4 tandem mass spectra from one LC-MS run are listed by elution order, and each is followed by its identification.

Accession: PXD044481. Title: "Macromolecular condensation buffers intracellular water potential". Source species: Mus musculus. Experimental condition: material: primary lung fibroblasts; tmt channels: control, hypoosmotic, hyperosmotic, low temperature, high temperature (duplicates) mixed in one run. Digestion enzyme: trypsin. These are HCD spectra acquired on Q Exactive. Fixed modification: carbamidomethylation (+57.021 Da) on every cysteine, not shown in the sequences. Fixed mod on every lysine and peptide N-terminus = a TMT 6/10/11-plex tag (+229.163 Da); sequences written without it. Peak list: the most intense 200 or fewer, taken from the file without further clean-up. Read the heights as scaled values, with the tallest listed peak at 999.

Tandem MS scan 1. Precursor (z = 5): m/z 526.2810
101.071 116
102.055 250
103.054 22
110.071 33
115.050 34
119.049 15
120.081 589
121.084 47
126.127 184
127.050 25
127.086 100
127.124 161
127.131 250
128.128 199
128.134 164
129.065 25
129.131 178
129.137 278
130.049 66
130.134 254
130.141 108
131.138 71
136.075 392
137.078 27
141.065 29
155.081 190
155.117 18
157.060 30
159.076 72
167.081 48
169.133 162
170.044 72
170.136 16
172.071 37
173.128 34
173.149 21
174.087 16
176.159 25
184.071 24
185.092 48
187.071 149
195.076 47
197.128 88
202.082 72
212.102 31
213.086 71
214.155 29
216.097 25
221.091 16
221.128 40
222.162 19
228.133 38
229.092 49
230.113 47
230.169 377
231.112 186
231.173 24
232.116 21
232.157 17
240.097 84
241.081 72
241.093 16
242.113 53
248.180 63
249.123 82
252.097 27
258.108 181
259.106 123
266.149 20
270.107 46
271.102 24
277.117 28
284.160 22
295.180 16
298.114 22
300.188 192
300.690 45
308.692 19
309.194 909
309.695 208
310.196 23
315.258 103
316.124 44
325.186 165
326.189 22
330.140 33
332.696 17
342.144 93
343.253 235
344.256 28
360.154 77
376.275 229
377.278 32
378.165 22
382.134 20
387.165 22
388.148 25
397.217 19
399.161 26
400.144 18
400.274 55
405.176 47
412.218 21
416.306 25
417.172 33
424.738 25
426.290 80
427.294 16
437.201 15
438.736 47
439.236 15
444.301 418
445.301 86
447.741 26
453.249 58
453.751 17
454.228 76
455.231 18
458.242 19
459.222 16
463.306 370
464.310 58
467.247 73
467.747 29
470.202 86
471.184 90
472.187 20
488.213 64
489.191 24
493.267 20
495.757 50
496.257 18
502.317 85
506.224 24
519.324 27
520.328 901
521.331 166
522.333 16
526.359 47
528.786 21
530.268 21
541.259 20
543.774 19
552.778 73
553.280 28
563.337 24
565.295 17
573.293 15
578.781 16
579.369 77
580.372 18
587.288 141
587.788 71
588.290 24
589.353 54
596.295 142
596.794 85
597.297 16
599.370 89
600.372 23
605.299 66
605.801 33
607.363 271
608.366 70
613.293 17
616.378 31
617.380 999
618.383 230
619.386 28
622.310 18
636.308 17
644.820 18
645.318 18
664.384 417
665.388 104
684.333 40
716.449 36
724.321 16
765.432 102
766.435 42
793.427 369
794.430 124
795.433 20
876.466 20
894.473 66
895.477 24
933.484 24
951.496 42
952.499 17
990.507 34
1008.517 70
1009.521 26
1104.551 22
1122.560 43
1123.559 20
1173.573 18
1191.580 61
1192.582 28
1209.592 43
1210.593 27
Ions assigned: immonium Q (101.071) | immonium E (102.055) | int. GG (115.050) | immonium F (120.081) | immonium F iso1 (121.084) | tag reporter (126.127) | int. PG-CO (127.086) | tag reporter (127.124) | tag reporter (127.131) | tag reporter (128.128) | tag reporter (128.134) | tag reporter (129.131) | tag reporter (129.137) | tag reporter (130.134) | tag reporter (130.141) | tag reporter (131.138) | immonium Y (136.075) | immonium Y iso1 (137.078) | int. TG-H2O (141.065) | int. PG (155.081) | int. TG (159.076) | int. SP-H2O (167.081) | int. PV-CO (169.133) | int. PV-CO iso1 (170.136) | int. GN (172.071) | int. NS-CO (174.087) | int. NS-H2O (184.071) | int. SP (185.092) | int. GE (187.071) | int. PV (197.128) | int. NS (202.082) | int. TGG (216.097) | int. YG (221.091) | int. FT-CO (221.128) | int. VQ (228.133) | int. GGN (229.092) | int. QE-CO (230.113) | intact tag (230.169) | int. FT-H2O (231.112) | intact tag iso1 (231.173) | int. FT-H2O iso1 (232.116) | y2++ (232.157) | int. QE-H2O (240.097) | int. PGS (242.113) | int. FT (249.123) | int. QE (258.108) | int. EF-H2O (259.106) | int. SPV-H2O (266.149) | int. EF (277.117) | int. SPV (284.160) | y4-H2O++ (300.188) | y4-H2O++ iso1 (300.690) | y4++ (309.194) | y4++ iso1 (309.695) | y4++ iso2 (310.196) | a1+ (315.258) | int. GGNS (316.124) | int. PVQ (325.186) | int. PVQ iso1 (326.189) | int. TGGN (330.140) | b1+ (343.253) | b1+ iso1 (344.256) | int. EFT-H2O (360.154) | y1+ (376.275) | y1+ iso1 (377.278) | int. EFT (378.165) | int. QEF-H2O (387.165) | int. QEF (405.176) | int. SPVQ (412.218) | a2+ (416.306) | b2-H2O+ (426.290) | b2-H2O+ iso1 (427.294) | b2+ (444.301) | b2+ iso1 (445.301) | int. PVQE (454.228) | int. PVQE iso1 (455.231) | y2+ (463.306) | y2+ iso1 (464.310) | y3-H2O+ (502.317) | int. QEFT (506.224) | y3+ (520.328) | y3+ iso1 (521.331) | y3+ iso2 (522.333) | a3+ (579.369) | a3+ iso1 (580.372) | b3-H2O+ (589.353) | y4-H2O+ (599.370) | y4-H2O+ iso1 (600.372) | b3+ (607.363) | b3+ iso1 (608.366) | y4+ (617.380) | y4+ iso1 (618.383) | y4+ iso2 (619.386) | b4+ (664.384) | b4+ iso1 (665.388) | y5+ (716.449) | a5+ (765.432) | a5+ iso1 (766.435) | b5+ (793.427) | b5+ iso1 (794.430) | b5+ iso2 (795.433) | b6-H2O+ (876.466) | b6+ (894.473) | b6+ iso1 (895.477) | b7-H2O+ (933.484) | b7+ (951.496) | b7+ iso1 (952.499) | b8-H2O+ (990.507) | b8+ (1008.517) | b8+ iso1 (1009.521) | b9-H2O+ (1104.551) | b9+ (1122.560) | b9+ iso1 (1123.559) | b10-H2O+ (1191.580) | b10-H2O+ iso1 (1192.582) | b10+ (1209.592) | b10+ iso1 (1210.593)
Rank 1: ITYGETGGNSPVQEFTVPGSK at M+1
Confidence: 99%
Also possible: nothing close
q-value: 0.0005
Observed mass: 2626.369 Da (M+1 peak)

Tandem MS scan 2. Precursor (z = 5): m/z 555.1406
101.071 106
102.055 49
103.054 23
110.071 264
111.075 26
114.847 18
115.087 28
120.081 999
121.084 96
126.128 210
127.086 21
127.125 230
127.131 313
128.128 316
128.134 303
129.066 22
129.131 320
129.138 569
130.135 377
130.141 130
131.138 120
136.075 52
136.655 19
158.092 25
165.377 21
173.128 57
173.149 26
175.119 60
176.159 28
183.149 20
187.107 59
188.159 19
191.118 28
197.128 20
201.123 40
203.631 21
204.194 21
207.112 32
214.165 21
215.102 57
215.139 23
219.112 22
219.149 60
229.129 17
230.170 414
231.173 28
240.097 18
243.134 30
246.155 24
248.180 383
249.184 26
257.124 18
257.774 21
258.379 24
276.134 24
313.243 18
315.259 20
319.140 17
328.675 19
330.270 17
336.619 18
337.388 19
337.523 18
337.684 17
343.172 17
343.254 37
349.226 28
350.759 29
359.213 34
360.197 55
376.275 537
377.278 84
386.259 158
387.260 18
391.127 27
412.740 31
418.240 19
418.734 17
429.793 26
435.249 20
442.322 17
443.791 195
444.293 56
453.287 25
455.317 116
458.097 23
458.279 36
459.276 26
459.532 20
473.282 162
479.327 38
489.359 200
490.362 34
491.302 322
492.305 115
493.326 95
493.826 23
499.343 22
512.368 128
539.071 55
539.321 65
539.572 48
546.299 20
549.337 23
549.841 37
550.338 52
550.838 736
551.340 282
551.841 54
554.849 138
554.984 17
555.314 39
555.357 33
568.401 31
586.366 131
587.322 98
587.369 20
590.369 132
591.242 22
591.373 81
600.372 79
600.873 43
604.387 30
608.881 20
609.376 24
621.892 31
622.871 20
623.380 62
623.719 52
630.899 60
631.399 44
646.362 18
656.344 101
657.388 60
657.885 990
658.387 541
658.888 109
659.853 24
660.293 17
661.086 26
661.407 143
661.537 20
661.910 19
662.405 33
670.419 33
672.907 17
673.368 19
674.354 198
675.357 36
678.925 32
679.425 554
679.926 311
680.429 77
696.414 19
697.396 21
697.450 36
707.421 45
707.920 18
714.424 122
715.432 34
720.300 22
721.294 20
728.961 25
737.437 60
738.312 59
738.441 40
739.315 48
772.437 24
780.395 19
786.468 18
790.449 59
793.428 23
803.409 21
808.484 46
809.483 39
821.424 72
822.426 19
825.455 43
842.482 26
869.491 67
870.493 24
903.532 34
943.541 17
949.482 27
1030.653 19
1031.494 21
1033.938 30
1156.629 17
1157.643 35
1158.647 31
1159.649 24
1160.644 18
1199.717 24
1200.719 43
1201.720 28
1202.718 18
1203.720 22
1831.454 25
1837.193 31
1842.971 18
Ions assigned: immonium E (102.055) | tag reporter (126.128) | tag reporter (127.125) | tag reporter (127.131) | tag reporter (128.128) | tag reporter (128.134) | tag reporter (129.131) | tag reporter (129.138) | tag reporter (130.135) | tag reporter (130.141) | tag reporter (131.138) | int. VD-CO (187.107) | int. VP (197.128) | int. VD (215.102) | int. LE-CO (215.139) | intact tag (230.170) | intact tag iso1 (231.173) | int. LE (243.134) | a1+ (315.259) | b1+ (343.254) | b2++ (350.759) | y1+ (376.275) | y1+ iso1 (377.278) | b4++ (443.791) | b4++ iso1 (444.293) | y8+++ (453.287) | int. PK (455.317) | y2+ (489.359) | y2+ iso1 (490.362) | b5++ (493.326) | b5++ iso1 (493.826) | b6++ (550.838) | b6++ iso1 (551.340) | b6++ iso2 (551.841) | int. PKL (568.401) | b7++ (600.372) | b7++ iso1 (600.873) | y3+ (604.387) | y7-H2O++ (621.892) | b11+++ (623.380) | b11+++ iso1 (623.719) | y7++ (630.899) | y7++ iso1 (631.399) | b8++ (657.885) | b8++ iso1 (658.387) | b8++ iso2 (658.888) | b12+++ (661.086) | y4+ (661.407) | y4+ iso1 (662.405) | y8-H2O++ (670.419) | y8++ (679.425) | y8++ iso1 (679.926) | y8++ iso2 (680.429) | b9++ (707.421) | b9++ iso1 (707.920) | y9++ (728.961) | y5-H2O+ (772.437) | y10++ (786.468) | y5+ (790.449) | int. PKLEGD (869.491) | int. PKLEGD iso1 (870.493) | y6+ (903.532)
Rank 1: IKGEVDVDVPKLEGDLK at M+1
Confidence: 99%
Also possible: nothing close
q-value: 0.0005
Observed mass: 2770.667 Da (M+1 peak)

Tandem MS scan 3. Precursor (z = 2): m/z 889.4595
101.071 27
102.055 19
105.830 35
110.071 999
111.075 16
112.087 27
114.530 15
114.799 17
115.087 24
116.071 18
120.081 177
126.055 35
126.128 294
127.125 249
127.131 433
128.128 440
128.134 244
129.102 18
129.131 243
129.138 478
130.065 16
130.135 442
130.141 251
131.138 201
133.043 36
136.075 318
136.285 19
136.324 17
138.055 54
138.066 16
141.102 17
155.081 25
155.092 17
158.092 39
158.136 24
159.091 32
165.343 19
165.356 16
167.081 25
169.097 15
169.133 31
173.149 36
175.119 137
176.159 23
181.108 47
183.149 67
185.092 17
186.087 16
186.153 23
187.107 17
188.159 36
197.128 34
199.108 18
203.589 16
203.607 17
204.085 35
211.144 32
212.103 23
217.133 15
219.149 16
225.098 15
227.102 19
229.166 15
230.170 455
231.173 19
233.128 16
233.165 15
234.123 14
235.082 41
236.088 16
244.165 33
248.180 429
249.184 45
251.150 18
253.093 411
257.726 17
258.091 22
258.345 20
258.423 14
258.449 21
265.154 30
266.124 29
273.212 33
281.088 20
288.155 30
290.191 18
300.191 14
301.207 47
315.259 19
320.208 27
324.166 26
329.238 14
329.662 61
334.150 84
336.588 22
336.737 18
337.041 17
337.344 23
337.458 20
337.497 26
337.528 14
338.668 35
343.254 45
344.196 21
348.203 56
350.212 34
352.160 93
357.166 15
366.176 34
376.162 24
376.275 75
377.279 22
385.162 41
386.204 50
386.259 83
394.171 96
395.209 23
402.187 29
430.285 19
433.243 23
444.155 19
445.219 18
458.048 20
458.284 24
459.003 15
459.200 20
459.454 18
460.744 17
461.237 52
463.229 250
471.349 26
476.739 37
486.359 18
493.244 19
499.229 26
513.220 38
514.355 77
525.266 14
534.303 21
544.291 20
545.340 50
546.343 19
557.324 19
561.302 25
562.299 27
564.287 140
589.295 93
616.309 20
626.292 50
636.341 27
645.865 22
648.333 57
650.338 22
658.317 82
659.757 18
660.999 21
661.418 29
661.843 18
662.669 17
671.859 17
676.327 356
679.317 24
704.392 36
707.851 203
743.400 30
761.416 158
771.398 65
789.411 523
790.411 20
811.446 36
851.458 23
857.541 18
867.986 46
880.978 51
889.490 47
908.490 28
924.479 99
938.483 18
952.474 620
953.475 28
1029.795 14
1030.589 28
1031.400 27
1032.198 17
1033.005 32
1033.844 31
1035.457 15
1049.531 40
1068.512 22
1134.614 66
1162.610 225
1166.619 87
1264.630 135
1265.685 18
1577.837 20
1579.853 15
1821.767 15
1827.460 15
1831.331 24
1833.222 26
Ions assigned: immonium Q (101.071) | immonium H (110.071) | immonium H iso1 (111.075) | immonium F (120.081) | tag reporter (126.128) | tag reporter (127.125) | tag reporter (127.131) | tag reporter (128.128) | tag reporter (128.134) | tag reporter (129.131) | tag reporter (129.138) | tag reporter (130.135) | tag reporter (130.141) | tag reporter (131.138) | immonium C(cam) (133.043) | immonium Y (136.075) | int. PL-CO (183.149) | int. PL (211.144) | int. HD-CO (225.098) | intact tag (230.170) | intact tag iso1 (231.173) | int. LH (251.150) | int. HD (253.093) | y2+ (265.154) | a1+ (273.212) | b1+ (301.207) | int. PLH (348.203) | int. HDV (352.160) | int. LHD (366.176) | a2+ (433.243) | b2+ (461.237) | int. PLHD (463.229) | int. HDVF (499.229) | a3+ (561.302) | int. PLHDV (562.299) | b3+ (589.295) | y5+ (616.309) | a4+ (648.333) | b9++ (650.338) | b4-H2O+ (658.317) | b4+ (676.327) | b10++ (707.851) | a5+ (761.416) | b5-H2O+ (771.398) | b5+ (789.411) | b5+ iso1 (790.411) | a6+ (924.479) | b6+ (952.474) | b6+ iso1 (953.475) | b7+ (1049.531) | a8+ (1134.614) | b8+ (1162.610)
Rank 1: ACQSIYPLHDVFV
Confidence: 99%
Also possible: nothing close
Precursor mass error: -1.5 ppm
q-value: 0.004
Observed mass: 1776.904 Da
Specificity: one end was not made by the enzyme

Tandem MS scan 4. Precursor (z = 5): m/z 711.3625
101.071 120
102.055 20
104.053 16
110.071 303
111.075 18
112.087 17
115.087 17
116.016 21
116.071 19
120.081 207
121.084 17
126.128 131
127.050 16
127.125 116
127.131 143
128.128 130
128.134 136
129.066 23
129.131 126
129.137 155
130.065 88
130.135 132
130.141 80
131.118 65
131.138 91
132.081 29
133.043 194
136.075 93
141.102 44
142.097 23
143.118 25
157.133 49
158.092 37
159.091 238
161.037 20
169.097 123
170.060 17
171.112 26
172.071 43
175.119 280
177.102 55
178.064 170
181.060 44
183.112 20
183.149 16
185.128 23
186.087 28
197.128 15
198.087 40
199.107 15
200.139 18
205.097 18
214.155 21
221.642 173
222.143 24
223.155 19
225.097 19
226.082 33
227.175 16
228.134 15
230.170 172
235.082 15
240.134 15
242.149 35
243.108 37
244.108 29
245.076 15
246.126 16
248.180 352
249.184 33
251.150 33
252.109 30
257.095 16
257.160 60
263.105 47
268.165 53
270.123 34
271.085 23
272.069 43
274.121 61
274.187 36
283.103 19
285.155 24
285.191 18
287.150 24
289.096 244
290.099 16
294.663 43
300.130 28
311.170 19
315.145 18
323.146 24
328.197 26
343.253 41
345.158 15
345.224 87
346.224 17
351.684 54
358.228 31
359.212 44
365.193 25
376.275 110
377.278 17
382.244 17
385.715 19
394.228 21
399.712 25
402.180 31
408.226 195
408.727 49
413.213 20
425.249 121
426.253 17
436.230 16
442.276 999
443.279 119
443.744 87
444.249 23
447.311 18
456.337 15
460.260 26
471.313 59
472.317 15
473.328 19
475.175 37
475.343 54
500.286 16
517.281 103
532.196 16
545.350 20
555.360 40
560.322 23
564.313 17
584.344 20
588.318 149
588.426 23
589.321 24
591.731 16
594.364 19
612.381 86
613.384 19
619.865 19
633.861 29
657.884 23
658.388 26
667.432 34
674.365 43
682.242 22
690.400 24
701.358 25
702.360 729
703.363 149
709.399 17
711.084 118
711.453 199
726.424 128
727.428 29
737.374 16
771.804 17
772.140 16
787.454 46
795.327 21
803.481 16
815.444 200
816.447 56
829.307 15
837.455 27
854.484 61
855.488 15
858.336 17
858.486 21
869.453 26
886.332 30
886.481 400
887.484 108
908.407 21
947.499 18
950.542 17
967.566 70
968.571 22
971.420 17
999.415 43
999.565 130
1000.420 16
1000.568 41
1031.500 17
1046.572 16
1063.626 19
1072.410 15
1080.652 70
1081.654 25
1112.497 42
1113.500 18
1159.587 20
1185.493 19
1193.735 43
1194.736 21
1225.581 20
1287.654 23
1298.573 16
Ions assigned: immonium Q (101.071) | immonium E (102.055) | immonium H (110.071) | immonium H iso1 (111.075) | immonium R-NH3 (112.087) | immonium F (120.081) | immonium F iso1 (121.084) | tag reporter (126.128) | tag reporter (127.125) | tag reporter (127.131) | tag reporter (128.128) | tag reporter (128.134) | int. GA (129.066) | tag reporter (129.131) | tag reporter (129.137) | tag reporter (130.135) | tag reporter (130.141) | tag reporter (131.138) | immonium C(cam) (133.043) | int. PA-CO (141.102) | int. GL-CO (143.118) | int. LA-CO (157.133) | y1-NH3+ (158.092) | immonium W (159.091) | int. PA (169.097) | int. GL (171.112) | int. NG (172.071) | y1+ (175.119) | int. GF-CO (177.102) | int. LA (185.128) | int. AN (186.087) | int. NL-CO (200.139) | int. GF (205.097) | int. LQ-CO (214.155) | y4++ (221.642) | y4++ iso1 (222.143) | int. HL-CO (223.155) | int. LL (227.175) | int. NL (228.134) | intact tag (230.170) | int. LQ (242.149) | int. QN (243.108) | int. WG (244.108) | int. DE (245.076) | int. IC-CO (246.126) | int. HL (251.150) | int. NH (252.109) | y2-NH3+ (257.160) | int. GLP (268.165) | int. IC (274.121) | y2+ (274.187) | int. NGL (285.155) | int. QW-CO (287.150) | int. CQ (289.096) | int. CQ iso1 (290.099) | int. QNG (300.130) | int. QW (315.145) | int. ANH (323.146) | y3-NH3+ (328.197) | int. AIC (345.158) | y3+ (345.224) | y3+ iso1 (346.224) | b1+ (359.212) | int. NHL (365.193) | int. ICQ (402.180) | int. LQNG (413.213) | y4-NH3+ (425.249) | y4-NH3+ iso1 (426.253) | int. ANHL (436.230) | y4+ (442.276) | y4+ iso1 (443.279) | b2+ (460.260) | int. CQW (475.175) | b3+ (517.281) | int. CQWG (532.196) | y5+ (555.360) | a4+ (560.322) | b4+ (588.318) | b4+ iso1 (589.321) | y6+ (612.381) | y6+ iso1 (613.384) | a5+ (674.365) | b5+ (702.360) | b5+ iso1 (703.363) | y7-NH3+ (709.399) | y7+ (726.424) | y7+ iso1 (727.428) | a6+ (787.454) | b6+ (815.444) | b6+ iso1 (816.447) | y8-NH3+ (837.455) | y8+ (854.484) | y8+ iso1 (855.488) | a7+ (858.486) | b7-NH3+ (869.453) | b7+ (886.481) | b7+ iso1 (887.484) | y9-NH3+ (950.542) | y9+ (967.566) | y9+ iso1 (968.571) | b8+ (999.565) | b8+ iso1 (1000.568) | y10-NH3+ (1063.626) | y10+ (1080.652) | y10+ iso1 (1081.654) | b9+ (1159.587) | y11+ (1193.735) | y11+ iso1 (1194.736) | b10+ (1287.654)
Rank 1: ETGANLAICQWGFDDEANHLLLQNGLPAVR at M+1
Confidence: 95%
Also possible: ETGANLAICQWGFDDEAN(deam)HLLLQNGLPAVR, 5%
The 1 Da shift has two readings: isotope or deamidation.
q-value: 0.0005
Observed mass: 3551.776 Da (M+1 peak)